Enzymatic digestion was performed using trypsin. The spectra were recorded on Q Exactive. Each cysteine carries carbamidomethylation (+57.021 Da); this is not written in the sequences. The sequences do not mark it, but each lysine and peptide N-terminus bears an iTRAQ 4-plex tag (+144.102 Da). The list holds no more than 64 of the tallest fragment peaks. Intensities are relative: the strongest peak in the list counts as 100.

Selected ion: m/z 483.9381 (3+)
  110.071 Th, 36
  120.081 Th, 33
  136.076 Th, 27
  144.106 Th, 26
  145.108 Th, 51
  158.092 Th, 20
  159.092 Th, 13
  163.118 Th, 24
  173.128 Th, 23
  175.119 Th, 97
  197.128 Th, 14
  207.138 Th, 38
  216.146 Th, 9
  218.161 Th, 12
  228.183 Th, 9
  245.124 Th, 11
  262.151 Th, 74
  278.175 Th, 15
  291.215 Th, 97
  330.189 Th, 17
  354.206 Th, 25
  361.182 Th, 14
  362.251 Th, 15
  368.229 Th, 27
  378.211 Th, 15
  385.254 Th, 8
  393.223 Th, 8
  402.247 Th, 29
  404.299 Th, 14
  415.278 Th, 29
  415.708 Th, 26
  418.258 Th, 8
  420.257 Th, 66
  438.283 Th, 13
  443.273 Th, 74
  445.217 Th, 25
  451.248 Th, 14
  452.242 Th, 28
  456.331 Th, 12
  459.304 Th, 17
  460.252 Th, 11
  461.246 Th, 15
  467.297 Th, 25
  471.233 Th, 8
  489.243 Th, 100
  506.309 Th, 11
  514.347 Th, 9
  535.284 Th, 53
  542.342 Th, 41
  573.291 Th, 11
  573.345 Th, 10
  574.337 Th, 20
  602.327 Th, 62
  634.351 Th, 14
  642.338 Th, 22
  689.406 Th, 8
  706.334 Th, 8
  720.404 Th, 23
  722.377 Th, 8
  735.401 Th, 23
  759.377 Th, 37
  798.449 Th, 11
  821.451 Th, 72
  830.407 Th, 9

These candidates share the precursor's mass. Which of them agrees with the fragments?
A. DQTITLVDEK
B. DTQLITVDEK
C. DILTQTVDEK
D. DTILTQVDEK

Choose B, DTQLITVDEK.

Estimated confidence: 0.99
Assignments:
mz,ion
145.11,tag ion
291.22,y1
361.18,b2
402.25,y2-H2O
420.26,y2
461.25,a3
471.23,b3-H2O
489.24,b3
535.28,y3
602.33,b4
634.35,y4
735.40,y5
798.45,b6-H2O